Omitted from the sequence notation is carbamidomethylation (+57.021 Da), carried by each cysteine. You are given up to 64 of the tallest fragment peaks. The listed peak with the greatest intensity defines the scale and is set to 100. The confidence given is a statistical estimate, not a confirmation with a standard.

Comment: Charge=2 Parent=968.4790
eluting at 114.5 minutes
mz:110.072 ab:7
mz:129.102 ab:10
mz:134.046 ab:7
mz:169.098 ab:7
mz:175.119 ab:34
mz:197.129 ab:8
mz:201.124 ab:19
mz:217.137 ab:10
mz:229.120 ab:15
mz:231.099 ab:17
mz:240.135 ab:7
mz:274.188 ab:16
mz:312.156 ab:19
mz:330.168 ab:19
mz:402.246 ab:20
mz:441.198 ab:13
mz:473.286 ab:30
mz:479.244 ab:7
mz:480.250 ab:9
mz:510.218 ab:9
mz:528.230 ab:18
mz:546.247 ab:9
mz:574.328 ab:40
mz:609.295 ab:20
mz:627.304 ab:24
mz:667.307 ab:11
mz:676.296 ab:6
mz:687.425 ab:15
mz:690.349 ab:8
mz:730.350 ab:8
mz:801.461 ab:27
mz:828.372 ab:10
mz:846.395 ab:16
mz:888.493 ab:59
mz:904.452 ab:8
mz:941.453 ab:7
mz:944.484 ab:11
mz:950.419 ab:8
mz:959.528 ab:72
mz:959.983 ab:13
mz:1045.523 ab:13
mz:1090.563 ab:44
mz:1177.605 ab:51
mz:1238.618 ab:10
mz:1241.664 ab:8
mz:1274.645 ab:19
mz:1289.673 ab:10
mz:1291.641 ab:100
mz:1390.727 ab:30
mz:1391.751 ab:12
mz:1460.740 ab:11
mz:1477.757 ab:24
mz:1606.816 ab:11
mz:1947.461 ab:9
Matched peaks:
175.119 → y1
201.124 → a2
229.120 → b2
231.099 → internal TE
274.188 → y2
312.156 → b3-H2O
330.168 → b3
402.246 → y3
441.198 → b4-H2O
473.286 → y4
528.230 → b5-H2O
546.247 → b5
574.328 → y5
627.304 → b6-H2O
687.425 → y6
801.461 → y7
828.372 → b8-H2O
846.395 → b8
888.493 → y8
959.528 → y9
959.983 → precursor-NH3^2+
1090.563 → y10
1177.605 → y11
1274.645 → y12-NH3
1291.641 → y12
1390.727 → y13
1460.740 → y14-NH3
1477.757 → y14
1606.816 → y15
Best candidate: DLTESVNSMASNLTAQVR
How sure: 99%
Lower-ranked matches: nothing close
Modified residues: none
Molecular formula: C78H134N24O31S
Calculated mass: 1934.9368 Da
Mass error: +3.5 ppm
Intensity explained: 78%
Order not shown by the fragments: D1-L2

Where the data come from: Proteins were digested with trypsin. How were the spectra acquired? On Orbitrap Exploris 480, using HCD.